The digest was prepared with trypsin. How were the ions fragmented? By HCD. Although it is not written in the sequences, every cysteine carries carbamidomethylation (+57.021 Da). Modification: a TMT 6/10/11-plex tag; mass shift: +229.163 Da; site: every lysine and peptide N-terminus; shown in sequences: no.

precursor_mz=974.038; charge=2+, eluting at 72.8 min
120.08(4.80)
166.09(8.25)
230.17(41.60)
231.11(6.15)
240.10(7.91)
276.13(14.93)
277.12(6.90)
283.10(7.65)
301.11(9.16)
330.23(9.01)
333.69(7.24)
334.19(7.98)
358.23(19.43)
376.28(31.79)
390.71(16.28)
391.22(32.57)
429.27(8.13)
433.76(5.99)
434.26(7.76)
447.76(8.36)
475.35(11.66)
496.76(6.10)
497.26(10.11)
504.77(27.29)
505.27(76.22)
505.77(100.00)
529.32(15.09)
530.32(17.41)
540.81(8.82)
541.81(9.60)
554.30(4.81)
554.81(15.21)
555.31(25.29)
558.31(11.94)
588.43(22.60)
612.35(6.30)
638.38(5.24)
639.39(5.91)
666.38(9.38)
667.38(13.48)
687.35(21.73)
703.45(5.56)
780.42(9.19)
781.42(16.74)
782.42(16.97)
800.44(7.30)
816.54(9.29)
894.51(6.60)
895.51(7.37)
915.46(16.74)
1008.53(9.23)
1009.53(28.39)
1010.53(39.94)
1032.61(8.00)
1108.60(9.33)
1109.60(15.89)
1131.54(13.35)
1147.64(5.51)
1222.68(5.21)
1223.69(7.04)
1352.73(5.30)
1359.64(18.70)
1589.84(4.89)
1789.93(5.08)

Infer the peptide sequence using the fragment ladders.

The precursor appears at m/z 974.038 with charge 2+; its neutral mass is 1946.061 Da.

y ladder from the C-terminus, baseline water + proton = 19.018:
y1 376.28: +357.26 = K(+229.16)
y2 475.35: +99.07 = V
y3 588.43: +113.08 = L/I
y4 703.45: +115.02 = D
y5 816.54: +113.09 = L/I
y7 1032.61: +216.07 = a mass that would fit D + T, or E + S
y8 1147.64: +115.03 = D
y 1589.84: +442.20 = a gap, left open
Step from the last y ion to MH+: 357.23 = Q with the terminal +229.16

For the b series, read from the N-terminus and start from a proton (1.007):
b1 358.23: +357.22 = Q with the terminal +229.16
b2 429.27: +71.04 = A
b3 558.31: +129.04 = E
b4 687.35: +129.04 = E
b5 800.44: +113.09 = L/I
b6 915.46: +115.02 = D
b8 1131.54: +216.08 = a mass that would fit D + T, or E + S
b10 1359.64: +228.10 = a mass that would fit D + L/I, or E + V, or M + P, or N + N
Last b ion to MH+ minus water: 569.42 = a gap, left open

Putting the steps together: QAEELD[gap 216.08]LDLVK. This is not a full sequence. Mass does not tell L from I, so L stands for either.

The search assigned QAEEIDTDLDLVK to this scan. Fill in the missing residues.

- TD: calculated 216.075, observed 216.08
Whole peptide: calculated 1946.061 Da, measured 1946.061.

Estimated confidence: 99%
What each peak is: 230.17 is whole tag, 330.23 is a1, 358.23 is b1, 376.28 is y1, 429.27 is b2, 475.35 is y2, 558.31 is b3, 588.43 is y3, 687.35 is b4, 703.45 is y4, 782.42 is b5-H2O, 800.44 is b5, 816.54 is y5, 915.46 is b6, 1032.61 is y7, 1131.54 is b8, 1147.64 is y8, 1359.64 is b10, 1589.84 is y12